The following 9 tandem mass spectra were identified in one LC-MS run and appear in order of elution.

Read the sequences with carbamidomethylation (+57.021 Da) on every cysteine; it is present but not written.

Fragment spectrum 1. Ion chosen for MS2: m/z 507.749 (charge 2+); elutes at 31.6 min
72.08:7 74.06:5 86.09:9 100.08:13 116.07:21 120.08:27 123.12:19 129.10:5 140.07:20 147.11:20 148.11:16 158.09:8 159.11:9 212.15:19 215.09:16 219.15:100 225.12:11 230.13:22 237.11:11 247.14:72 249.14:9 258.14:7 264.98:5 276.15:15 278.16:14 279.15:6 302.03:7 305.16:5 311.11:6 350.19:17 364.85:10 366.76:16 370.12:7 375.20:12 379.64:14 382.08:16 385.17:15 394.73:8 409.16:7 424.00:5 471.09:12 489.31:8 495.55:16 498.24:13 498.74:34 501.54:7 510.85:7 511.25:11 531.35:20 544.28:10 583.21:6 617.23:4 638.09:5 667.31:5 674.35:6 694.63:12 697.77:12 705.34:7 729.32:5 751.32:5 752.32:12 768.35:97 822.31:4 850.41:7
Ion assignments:
y3 375.20
y5 667.31
y6 768.35
b2 247.14
b4 511.25
y1-NH3 158.09
b6-H2O 751.32
a2 219.15
p-H2O^2 498.74
imm V 72.08
imm T 74.06
imm F 120.08
Peptide call: FVTYEEAR, strong
Matched intensity: 40%
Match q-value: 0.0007

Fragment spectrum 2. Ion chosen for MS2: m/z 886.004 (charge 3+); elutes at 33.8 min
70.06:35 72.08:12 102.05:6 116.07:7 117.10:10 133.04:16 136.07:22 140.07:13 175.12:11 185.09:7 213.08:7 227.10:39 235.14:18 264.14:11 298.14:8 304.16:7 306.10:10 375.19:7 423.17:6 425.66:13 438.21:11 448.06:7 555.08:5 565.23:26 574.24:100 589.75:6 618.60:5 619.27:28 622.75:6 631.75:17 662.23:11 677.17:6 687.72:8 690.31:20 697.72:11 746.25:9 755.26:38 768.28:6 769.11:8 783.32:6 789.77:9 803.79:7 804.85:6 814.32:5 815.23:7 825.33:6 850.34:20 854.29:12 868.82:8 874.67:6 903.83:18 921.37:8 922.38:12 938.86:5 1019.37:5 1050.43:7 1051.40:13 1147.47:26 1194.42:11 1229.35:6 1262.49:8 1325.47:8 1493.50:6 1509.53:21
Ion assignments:
y1 175.12
y2 304.16
y3 375.19
y5 619.27
y6 690.31
y7 850.34
y7^2 425.66
y8 921.37
y9 1050.43
y10 1147.47
y10^2 574.24
y11 1262.49
y11^2 631.75
b3 423.17
b9 1194.42
b10^2 662.23
b12 1509.53
b12^2 755.26
b13^2 803.79
b15^2 903.83
b17^2 1019.37
y10-H2O^2 565.23
y11-H2O^2 622.75
y18-NH3^2 1051.40
b12-H2O^2 746.25
a2 235.14
int PE 227.10
int PEA 298.14
imm P 70.06
imm V 72.08
imm E 102.05
imm C(cam) 133.04
imm Y 136.07
Peptide call: VYCDCHTEEEADPEACADEAER, very strong
Matched intensity: 71%
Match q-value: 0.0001

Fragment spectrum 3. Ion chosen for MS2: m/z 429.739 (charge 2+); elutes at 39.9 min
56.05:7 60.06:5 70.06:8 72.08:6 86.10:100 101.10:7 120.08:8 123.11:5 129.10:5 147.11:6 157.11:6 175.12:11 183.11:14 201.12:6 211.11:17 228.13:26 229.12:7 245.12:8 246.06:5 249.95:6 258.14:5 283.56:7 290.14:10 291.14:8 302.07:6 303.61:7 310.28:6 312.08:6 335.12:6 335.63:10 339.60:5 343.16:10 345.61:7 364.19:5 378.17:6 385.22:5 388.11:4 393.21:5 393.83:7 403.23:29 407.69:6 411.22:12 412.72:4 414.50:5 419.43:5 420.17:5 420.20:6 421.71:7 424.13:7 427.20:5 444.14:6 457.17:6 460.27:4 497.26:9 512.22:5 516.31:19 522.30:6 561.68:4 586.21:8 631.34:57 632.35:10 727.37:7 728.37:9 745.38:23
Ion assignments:
y1 175.12
y2 290.14
y3 403.23
y4 516.31
y5 631.34
y6 745.38
b2 228.13
b3 343.16
y1-H2O 157.11
y3-H2O 385.22
y6-H2O 727.37
y6-H2O^2 364.19
b2-NH3 211.11
imm L/I 86.10
Peptide call: LNDLLDR, very strong
Matched intensity: 50%
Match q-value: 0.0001

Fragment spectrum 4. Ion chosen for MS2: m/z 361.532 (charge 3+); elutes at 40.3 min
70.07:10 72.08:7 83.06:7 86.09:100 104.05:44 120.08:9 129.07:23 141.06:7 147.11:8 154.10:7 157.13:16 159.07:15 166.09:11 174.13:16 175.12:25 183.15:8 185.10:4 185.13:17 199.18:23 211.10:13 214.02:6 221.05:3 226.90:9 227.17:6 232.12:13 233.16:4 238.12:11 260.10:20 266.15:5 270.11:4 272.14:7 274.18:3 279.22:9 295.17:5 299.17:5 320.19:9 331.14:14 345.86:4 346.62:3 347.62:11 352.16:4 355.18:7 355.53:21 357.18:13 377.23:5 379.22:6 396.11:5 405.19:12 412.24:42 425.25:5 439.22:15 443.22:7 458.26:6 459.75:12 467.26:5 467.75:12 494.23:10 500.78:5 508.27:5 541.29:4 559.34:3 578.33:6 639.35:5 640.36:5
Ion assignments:
y1 175.12
y3 425.25
y5 639.35
y7^2 412.24
b2 260.10
b3 331.14
y8-H2O^2 467.26
y8-NH3^2 467.75
p-H2O^3 355.53
imm V 72.08
imm L/I 86.09
imm M 104.05
Peptide call: MQAIVDHLR, strong
Matched intensity: 40%
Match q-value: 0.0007

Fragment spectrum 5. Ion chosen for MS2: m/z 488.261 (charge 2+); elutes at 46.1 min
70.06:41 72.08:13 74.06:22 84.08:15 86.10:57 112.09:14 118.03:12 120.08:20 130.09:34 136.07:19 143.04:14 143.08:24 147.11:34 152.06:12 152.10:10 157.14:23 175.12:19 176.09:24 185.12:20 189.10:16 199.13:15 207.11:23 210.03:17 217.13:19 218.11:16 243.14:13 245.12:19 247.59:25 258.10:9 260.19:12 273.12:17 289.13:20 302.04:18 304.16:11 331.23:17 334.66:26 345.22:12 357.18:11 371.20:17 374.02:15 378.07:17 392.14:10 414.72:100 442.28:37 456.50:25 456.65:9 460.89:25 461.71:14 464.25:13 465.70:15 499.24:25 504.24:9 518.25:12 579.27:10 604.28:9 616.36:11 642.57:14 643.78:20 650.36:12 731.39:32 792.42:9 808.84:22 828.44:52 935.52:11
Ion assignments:
y1 147.11
y2 260.19
y6 616.36
y7 731.39
y8 828.44
y8^2 414.72
b2 245.12
y1-NH3 130.09
a2 217.13
int EAG 258.10
imm P 70.06
imm V 72.08
imm K-NH3 84.08
imm L/I 86.10
imm F 120.08
Peptide call: FPDEAGVIK, strong
Matched intensity: 36%
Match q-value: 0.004

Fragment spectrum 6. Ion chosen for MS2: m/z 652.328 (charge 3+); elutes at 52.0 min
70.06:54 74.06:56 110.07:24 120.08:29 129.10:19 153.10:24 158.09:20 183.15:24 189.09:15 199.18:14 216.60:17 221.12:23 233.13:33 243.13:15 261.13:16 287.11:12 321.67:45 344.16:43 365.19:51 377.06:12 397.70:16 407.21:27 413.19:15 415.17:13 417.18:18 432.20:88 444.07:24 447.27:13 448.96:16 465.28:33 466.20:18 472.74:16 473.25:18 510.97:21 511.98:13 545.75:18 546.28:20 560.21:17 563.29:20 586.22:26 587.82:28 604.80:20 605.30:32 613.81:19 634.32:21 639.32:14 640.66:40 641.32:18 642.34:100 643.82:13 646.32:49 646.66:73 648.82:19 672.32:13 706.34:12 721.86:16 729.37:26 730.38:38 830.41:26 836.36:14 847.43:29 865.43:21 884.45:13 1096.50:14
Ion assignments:
y3 432.20
y5 642.34
y5^2 321.67
y6 729.37
y6^2 365.19
y7 830.41
b4 465.28
b8 865.43
b10^2 563.29
b11^2 613.81
y1-NH3 158.09
y3-NH3 415.17
b4-H2O 447.27
b8-H2O 847.43
b9-H2O^2 472.74
b11-H2O^2 604.80
a2 199.18
p-H2O^3 646.32
p-NH3^3 646.66
int TS 189.09
imm P 70.06
imm T 74.06
imm H 110.07
Peptide call: LLTHPESSPYTSPIPCR, strong
Matched intensity: 50%
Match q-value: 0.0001

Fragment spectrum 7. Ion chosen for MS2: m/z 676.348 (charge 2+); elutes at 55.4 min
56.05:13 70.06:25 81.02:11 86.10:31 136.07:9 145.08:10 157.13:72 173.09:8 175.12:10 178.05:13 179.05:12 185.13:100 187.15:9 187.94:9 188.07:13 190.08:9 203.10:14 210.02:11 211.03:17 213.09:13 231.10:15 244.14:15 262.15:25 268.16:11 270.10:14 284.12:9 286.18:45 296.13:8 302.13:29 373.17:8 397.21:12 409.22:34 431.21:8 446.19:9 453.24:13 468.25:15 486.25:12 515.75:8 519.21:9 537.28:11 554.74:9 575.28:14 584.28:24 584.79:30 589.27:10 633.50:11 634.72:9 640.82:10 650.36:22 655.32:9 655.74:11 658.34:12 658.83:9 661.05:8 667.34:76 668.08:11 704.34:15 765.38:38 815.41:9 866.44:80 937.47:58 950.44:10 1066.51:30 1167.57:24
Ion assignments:
y1 175.12
y2 262.15
y3 409.22
y4 537.28
y5 650.36
y6 765.38
y7 866.44
y8 937.47
y9 1066.51
y10 1167.57
y10^2 584.28
y11^2 640.82
b2 185.13
b3 286.18
b5 486.25
b8 815.41
y2-H2O 244.14
y10-H2O^2 575.28
b4-H2O 397.21
b5-H2O 468.25
a2 157.13
p-H2O^2 667.34
int AT 173.09
int TE-CO 203.10
int TE-H2O 213.09
int TE 231.10
int TEA 302.13
imm L/I 86.10
y10^2 iso1 584.79
Peptide call: ALTEATDLQFSR, very strong
Matched intensity: 70%
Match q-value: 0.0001

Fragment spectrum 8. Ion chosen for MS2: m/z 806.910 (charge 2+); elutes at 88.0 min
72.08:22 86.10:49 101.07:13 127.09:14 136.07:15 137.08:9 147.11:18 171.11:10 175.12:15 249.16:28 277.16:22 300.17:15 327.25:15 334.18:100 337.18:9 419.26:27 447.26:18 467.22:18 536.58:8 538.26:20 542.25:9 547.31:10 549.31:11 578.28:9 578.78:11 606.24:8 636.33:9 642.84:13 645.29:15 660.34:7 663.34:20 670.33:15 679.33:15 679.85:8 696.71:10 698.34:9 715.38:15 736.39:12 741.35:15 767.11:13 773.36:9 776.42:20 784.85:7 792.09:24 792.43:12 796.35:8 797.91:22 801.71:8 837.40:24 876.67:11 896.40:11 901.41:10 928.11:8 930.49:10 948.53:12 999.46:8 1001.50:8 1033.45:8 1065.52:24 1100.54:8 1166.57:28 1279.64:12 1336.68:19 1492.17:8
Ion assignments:
y1 175.12
y3 467.22
y4 538.26
y7 837.40
y9 1065.52
y10 1166.57
y11 1279.64
y12 1336.68
b2 277.16
b3 334.18
b4 447.26
b6 663.34
b7 776.42
a2 249.16
a4 419.26
p-H2O^2 797.91
int GL 171.11
imm L/I 86.10
imm Y 136.07
Peptide call: LYGLTDLGELAYER, strong
Matched intensity: 49%
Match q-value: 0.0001

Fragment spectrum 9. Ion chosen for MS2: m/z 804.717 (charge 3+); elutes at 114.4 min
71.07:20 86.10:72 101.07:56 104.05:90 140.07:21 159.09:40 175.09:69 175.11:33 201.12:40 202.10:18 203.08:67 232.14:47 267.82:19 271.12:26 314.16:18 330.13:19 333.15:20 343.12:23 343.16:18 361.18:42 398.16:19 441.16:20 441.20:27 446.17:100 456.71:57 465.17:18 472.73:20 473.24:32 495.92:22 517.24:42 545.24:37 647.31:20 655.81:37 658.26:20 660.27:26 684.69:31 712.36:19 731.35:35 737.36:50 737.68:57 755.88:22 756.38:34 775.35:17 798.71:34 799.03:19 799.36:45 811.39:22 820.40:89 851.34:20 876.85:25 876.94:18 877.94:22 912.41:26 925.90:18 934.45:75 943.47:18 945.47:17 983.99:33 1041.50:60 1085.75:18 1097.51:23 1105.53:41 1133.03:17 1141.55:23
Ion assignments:
y2 232.14
y3 361.18
y7 775.35
y8 912.41
y8^2 456.71
y12^2 655.81
y13^2 712.36
y14^2 755.88
y15^2 820.40
y16^2 876.94
y17^2 934.45
y18^2 983.99
y19^2 1041.50
y20^2 1105.53
y20^3 737.36
b2 203.08
b4 446.17
b5 545.24
b6 660.27
y12-NH3^2 647.31
y15-H2O^2 811.39
a2 175.09
a5 517.24
p-H2O^3 798.71
p-NH3^3 799.03
int SL 201.12
int DVD 330.13
int QDV 343.16
imm L/I 86.10
imm M 104.05
y14^2 iso1 756.38
p-NH3^3 iso1 799.36
Peptide call: MAQDVDLESLVDAIHEVADEGR, very strong
Matched intensity: 64%
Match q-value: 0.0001

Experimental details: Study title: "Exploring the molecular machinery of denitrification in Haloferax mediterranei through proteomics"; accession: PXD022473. This sample is of Haloferax mediterranei ATCC 33500 origin. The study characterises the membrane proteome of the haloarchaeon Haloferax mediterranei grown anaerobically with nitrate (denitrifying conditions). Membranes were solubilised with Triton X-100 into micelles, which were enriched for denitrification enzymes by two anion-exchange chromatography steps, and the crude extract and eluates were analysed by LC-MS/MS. Recorded for this sample: strain: R-4 (ATCC 33500); material: membrane fraction (detergent micelles); genotype: wild type; treatment: anaerobic with 50 mM nitrate (denitrifying); time: 6 days anaerobic incubation; medium: 20% salt water with 0.5% yeast extract; extract: Triton X-100 solubilised membrane proteins; method: reversed-phase peptide LC, positive ESI QTOF, Auto MS/MS. Digestion enzyme: trypsin. These are CID spectra.